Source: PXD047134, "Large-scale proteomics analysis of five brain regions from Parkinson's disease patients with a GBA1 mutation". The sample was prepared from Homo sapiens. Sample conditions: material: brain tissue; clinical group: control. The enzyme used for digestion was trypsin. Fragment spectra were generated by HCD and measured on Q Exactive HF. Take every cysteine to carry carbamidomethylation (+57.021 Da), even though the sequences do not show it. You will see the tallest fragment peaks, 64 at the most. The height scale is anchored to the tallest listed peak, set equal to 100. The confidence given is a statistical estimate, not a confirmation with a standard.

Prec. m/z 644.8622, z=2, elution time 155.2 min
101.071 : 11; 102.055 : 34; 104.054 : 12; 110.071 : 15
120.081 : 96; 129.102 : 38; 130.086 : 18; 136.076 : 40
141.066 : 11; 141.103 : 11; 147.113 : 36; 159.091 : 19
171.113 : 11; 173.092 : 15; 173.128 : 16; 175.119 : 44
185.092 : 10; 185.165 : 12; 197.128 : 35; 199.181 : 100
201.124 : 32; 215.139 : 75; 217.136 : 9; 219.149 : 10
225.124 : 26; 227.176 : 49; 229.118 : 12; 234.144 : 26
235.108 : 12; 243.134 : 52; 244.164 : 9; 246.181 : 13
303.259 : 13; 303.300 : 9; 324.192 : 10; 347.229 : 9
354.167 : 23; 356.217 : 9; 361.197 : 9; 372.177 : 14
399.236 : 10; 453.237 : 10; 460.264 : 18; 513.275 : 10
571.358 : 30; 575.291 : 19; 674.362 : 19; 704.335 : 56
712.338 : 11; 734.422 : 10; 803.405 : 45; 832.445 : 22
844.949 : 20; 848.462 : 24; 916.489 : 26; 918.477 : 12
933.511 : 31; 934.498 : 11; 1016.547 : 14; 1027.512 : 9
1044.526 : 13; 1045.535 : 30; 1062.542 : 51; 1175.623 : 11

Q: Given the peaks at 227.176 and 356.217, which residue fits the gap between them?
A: The gap amounts to 129.041; the matching residue is glutamate (E) at residue mass 129.043.

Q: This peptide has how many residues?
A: Residues: 11.

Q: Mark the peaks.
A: 147.113 (y1) | 234.144 (y2) | 347.229 (y3) | 832.445 (y7) | 933.511 (y8) | 1062.542 (y9) | 1175.623 (y10) | 227.176 (b2) | 356.217 (b3) | 129.102 (y1-H2O) | 130.086 (y1-NH3) | 916.489 (y8-NH3) | 1044.526 (y9-H2O) | 1045.535 (y9-NH3) | 199.181 (a2) | 102.055 (immonium E) | 159.091 (immonium W)

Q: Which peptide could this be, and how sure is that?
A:
- ILETWGELLSK [confident]
Probable co-eluting peptide: ELELVEDVWR/2 at m/z 644.33, with 175.119 (y1) | 243.134 (b2) | 361.197 (y2) | 372.177 (b3) | 460.264 (y3) | 575.291 (y4) | 704.335 (y5) | 803.405 (y6)